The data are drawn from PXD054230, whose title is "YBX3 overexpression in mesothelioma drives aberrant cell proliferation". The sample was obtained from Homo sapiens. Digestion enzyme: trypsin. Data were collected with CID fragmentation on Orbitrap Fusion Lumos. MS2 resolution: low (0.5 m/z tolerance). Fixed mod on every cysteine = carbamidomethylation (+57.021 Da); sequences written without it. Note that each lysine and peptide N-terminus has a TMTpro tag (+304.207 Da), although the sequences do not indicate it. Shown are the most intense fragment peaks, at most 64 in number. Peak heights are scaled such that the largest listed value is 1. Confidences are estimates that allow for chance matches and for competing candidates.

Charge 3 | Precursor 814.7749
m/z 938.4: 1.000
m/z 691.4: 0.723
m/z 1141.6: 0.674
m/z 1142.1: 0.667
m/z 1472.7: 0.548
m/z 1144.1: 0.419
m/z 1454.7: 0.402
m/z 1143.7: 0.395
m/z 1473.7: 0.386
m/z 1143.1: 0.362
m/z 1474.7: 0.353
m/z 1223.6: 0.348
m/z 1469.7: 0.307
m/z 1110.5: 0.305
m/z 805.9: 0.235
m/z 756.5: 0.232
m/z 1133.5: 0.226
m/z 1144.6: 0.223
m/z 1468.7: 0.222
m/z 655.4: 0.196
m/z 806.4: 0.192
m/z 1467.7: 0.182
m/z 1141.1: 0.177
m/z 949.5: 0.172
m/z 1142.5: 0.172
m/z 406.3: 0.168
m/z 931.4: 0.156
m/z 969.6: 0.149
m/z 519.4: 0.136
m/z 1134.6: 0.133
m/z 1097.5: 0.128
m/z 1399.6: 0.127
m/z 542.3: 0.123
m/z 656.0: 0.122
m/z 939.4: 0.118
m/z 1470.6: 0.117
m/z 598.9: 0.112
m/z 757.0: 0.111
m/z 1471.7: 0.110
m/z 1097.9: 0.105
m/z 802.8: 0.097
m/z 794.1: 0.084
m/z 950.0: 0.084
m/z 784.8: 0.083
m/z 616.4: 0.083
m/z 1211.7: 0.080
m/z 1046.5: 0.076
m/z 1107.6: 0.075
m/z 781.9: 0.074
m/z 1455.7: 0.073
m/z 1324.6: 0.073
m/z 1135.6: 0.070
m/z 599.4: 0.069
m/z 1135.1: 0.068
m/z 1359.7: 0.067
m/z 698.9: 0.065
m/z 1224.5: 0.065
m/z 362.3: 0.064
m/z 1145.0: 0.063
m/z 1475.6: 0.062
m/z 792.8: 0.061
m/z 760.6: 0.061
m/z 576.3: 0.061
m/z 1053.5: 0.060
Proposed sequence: GKCELLSDDSLAVSSPR (confidence 90%)
Elemental formula: C91[13C]14H178N24[15N]4O35S
Theoretical neutral mass: 2441.3081 Da
Bond coverage: 9 of 16
From protein: Acylamino-acid-releasing enzyme (APEH, P13798)
Residues: 290-306
Organism: Homo sapiens
Precursor neutral mass: 2441.303 Da
Order not fixed by the main ion series: K2-E4, D9-L11, V13-P16
Labelled peaks: 756.5 b8++, 1133.5 y11, 655.4 b6++, 949.5 b12++, 931.4 y9, 542.3 b4++, 598.9 b5++, 616.4 y6, 1046.5 y10, 1135.1 b16++, 1359.7 y13, 698.9 b7++, 362.3 b1